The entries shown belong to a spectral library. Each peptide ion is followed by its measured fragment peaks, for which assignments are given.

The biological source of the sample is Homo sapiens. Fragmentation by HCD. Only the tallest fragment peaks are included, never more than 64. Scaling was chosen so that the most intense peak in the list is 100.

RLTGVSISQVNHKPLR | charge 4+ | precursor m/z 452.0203
105.067,4  110.072,4(Imm-H)  120.081,6  123.989,6  129.103,25
136.076,7  147.113,6  171.150,9  173.129,31(internal-SI-CO)  175.120,13(y1)
201.124,8(internal-SI)  210.026,47  212.021,4  216.099,13(internal-SQ)  217.052,3
289.163,7  298.679,4(b6-H2O 2+)  307.685,7(b6 2+)  341.224,3  360.543,4
385.215,13  385.258,22(y3)  388.232,13  400.267,4(a4)  428.263,47(b4)
432.265,11(y7 2+)  445.560,7  445.894,12  487.291,5  487.784,9(y8-NH3 2+)
495.187,4  496.295,6(y8 2+)  499.336,13(a5)  501.315,6  513.284,3
513.354,9(y4)  515.758,8  527.331,30(b5)  528.795,11  529.290,4
531.299,9(y9-NH3 2+)  539.811,100(y9 2+)  548.697,5  549.708,6  560.306,4
561.289,7  577.318,6  579.807,10  586.369,5(a6)  588.349,7
596.353,34(y10 2+)  612.304,6  612.801,7  614.365,34(b6)  629.342,5
631.359,4(y11-NH3 2+)  639.342,4  639.869,26(y11 2+)  650.414,7(y5)  660.358,3
694.364,4  764.455,10(y6)  863.528,6(y7)  1030.513,6
Confidence: high, 99%